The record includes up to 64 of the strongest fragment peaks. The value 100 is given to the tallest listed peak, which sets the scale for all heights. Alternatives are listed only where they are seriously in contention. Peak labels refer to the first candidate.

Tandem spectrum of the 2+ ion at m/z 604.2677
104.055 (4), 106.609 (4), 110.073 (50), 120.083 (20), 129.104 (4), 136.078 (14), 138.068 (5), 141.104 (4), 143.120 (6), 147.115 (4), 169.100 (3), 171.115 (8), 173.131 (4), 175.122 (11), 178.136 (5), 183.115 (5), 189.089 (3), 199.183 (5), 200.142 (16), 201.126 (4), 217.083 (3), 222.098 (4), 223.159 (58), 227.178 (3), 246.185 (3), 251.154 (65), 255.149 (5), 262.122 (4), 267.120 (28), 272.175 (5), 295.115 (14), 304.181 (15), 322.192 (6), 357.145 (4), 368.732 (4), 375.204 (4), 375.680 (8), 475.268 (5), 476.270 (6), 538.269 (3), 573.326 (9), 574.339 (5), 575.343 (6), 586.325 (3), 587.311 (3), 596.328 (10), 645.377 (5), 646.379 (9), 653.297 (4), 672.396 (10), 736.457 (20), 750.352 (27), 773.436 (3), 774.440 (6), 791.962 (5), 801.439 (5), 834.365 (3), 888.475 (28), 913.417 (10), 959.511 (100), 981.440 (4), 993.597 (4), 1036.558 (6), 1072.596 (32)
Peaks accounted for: y1 (175.122), y3 (375.204), y5 (653.297), y6 (750.352), y6(2+) (375.680), y7 (913.417), b2 (295.115), a2 (267.120), immonium M (104.055), immonium Y (136.078)
Ranking:
1. MYYPYDAER (99%)
Formula: C55H74N12O17S
Theoretical neutral mass: 1206.5016 Da
Precursor error: +16.0 ppm
Share of listed intensity explained: 17%
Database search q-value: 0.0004
Neutral mass: 1206.521 Da

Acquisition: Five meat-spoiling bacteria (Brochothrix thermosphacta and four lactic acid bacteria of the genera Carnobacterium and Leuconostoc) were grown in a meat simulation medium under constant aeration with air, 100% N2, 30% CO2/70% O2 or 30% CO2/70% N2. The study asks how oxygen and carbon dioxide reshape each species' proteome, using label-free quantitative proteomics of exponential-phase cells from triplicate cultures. Sample conditions: material: bacterial cells; medium: meat simulation medium; time: exponential growth phase. The proteins were cleaved with trypsin. Spectra were acquired by HCD fragmentation; the instrument was Q Exactive HF-X.